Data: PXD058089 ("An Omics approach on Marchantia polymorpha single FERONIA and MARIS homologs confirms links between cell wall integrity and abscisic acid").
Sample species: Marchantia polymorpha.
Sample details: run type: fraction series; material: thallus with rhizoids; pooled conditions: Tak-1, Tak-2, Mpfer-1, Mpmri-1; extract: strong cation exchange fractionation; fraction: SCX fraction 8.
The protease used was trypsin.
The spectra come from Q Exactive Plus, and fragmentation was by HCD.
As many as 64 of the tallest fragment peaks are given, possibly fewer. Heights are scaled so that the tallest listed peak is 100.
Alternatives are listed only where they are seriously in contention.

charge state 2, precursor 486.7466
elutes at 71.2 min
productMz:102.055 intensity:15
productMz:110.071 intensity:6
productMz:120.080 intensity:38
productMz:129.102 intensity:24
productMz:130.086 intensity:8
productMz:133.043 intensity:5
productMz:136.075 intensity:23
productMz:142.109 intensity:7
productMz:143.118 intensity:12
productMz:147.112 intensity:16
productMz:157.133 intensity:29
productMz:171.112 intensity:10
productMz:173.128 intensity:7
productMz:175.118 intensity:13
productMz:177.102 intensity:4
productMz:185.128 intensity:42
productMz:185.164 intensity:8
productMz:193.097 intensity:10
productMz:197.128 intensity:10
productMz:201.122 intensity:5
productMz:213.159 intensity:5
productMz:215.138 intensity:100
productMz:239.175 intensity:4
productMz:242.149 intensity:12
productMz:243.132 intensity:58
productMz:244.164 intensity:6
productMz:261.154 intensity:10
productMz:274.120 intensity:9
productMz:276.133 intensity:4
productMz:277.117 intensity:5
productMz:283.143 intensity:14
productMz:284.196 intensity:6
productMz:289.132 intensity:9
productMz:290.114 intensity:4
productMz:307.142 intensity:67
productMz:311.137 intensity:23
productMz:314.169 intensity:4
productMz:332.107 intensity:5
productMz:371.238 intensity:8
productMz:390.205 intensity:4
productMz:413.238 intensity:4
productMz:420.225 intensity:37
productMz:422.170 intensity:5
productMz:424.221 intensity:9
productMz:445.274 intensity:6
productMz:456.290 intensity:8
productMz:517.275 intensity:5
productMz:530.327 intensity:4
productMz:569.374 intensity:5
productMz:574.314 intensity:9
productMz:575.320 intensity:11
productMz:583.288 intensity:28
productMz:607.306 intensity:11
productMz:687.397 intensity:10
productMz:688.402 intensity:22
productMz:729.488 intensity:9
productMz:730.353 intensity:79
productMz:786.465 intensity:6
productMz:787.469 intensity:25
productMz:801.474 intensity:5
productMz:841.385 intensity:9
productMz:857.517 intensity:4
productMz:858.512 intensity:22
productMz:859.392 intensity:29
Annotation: 147.11 y1 | 307.14 y2 | 420.23 y3 | 583.29 y4 | 730.35 y5 | 859.39 y6 | 243.13 b2 | 390.21 b3 | 129.10 y1-H2O | 130.09 y1-NH3 | 289.13 y2-H2O | 290.11 y2-NH3 | 841.39 y6-H2O | 215.14 a2 | 274.12 int(LC(cam)) | 277.12 int(EF) | 283.14 int(FY-CO) | 311.14 int(FY) | 424.22 int(FYL) | 102.06 immonium E | 120.08 immonium F | 133.04 immonium C(cam) | 136.08 immonium Y
Interpretation: LEFYLC(cam)K
Reliability: 0.50
Could also be: IEFYLC(cam)K, 0.50
The sequence fits with Ile and with Leu.
Measured neutral mass: 971.479 Da